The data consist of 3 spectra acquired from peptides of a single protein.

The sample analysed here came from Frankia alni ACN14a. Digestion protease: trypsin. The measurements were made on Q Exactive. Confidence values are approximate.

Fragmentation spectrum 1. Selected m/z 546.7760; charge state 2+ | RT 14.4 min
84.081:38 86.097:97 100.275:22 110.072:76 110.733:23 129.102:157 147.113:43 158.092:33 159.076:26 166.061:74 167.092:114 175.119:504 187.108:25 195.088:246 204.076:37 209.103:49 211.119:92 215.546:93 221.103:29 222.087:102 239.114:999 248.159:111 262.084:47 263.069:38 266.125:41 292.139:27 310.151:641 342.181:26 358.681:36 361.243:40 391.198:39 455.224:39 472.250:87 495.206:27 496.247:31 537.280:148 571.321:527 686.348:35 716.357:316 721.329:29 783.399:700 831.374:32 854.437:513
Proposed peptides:
1. THAPDVPAER: very high
Fragment ions:
ion	m/z
b2	239.114
y7	783.399
b3	310.151
y5	571.321
y8	854.437
y1	175.119
a2	211.119
y4	472.250
imm H	110.072
internal-HA	209.103
y4-NH3	455.224
y6	686.348
y1-NH3	158.092
y9^2	496.247
b2-H2O	221.103
b3-H2O	292.139

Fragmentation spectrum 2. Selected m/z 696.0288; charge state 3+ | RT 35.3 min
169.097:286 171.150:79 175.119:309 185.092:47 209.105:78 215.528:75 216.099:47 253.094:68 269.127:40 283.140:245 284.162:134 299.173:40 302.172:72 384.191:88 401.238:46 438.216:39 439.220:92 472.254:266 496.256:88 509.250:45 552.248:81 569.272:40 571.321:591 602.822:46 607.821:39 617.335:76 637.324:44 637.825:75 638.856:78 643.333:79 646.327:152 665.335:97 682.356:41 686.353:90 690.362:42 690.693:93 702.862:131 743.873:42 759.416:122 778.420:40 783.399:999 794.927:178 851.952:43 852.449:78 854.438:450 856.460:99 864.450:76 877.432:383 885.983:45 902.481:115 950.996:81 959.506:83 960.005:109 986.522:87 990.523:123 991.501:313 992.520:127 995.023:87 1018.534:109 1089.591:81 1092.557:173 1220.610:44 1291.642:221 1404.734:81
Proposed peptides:
1. PANTNALIAQTHAPDVPAER: very high
Fragment ions:
ion	m/z
y7	783.399
y5	571.321
y8	854.438
y9	991.501
y1	175.119
b2	169.097
y4	472.254
b3	283.140
y12	1291.642
y15^2	794.927
y10	1092.557
y12^2	646.327
y13^2	702.862
y14^2	759.416
y17^2	902.481
y18^2 13C	960.005
b17^2	856.460
b7-NH3	665.335
parent-NH3^3 13C	690.693
y6	686.353
b4	384.191
y9^2	496.256
y19-NH3^2	986.522
y19^2	995.023
y18^2	959.506
b6-NH3	552.248
y13	1404.734
y18-NH3^2	950.996
b13-H2O^2	643.333
internal-HA	209.105
y16^2 13C	852.449
y12-NH3^2	637.825
internal-NT	216.099
y11	1220.610
y12-H2O^2	637.324
y16^2	851.952
parent-NH3^3	690.362
b7	682.356
b6	569.272
internal-NAL	299.173
b8-NH3	778.420
b12-H2O^2	607.821

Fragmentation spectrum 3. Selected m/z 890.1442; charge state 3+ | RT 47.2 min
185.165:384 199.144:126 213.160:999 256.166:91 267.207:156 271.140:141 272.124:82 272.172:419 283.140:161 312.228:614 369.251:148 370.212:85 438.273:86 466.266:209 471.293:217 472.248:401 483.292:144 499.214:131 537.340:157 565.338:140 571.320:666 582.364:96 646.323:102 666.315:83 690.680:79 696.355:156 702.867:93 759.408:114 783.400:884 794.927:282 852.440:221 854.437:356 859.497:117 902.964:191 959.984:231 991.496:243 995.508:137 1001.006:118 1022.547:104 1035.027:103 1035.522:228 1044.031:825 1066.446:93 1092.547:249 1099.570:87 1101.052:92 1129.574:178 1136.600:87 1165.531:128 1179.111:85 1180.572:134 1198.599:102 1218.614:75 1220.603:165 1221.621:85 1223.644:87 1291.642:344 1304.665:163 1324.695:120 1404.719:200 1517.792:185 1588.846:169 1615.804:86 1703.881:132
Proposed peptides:
1. VLVVGNPANTN[Deamidated]ALIAQTHAPDVPAER: very high
Fragment ions:
ion	m/z
b2	213.160
y7	783.400
y20^2	1044.031
y5	571.320
b3	312.228
y4	472.248
a2	185.165
y8	854.437
y12	1291.642
y15^2	794.927
y10	1092.547
y9	991.496
y18^2	959.984
y20-NH3^2	1035.522
y16^2	852.440
y13	1404.719
y17^2	902.964
y15	1588.846
y11	1220.603
internal-NPA	283.140
internal-LVVG	369.251
internal-VGN	271.140
b6-NH3	565.338
y19^2	995.508
y16	1703.881
internal-PANTN[Deamidated]	499.214
internal-VV	199.144
y14^2	759.408
y20-H2O^2	1035.027
y12^2	646.323
b6	582.364
y13^2	702.867
y21^2	1101.052
internal-VVG	256.166
internal-VVGN	370.212

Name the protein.
Malate dehydrogenase (mdh, Q0RE66).

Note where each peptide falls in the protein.
VLVVGNPANTNALIAQTHAPDVPAER (127-152), PANTNALIAQTHAPDVPAER (133-152), THAPDVPAER (143-152).

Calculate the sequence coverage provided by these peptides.
The sequence coverage is 26 of 329 residues, equal to 8%.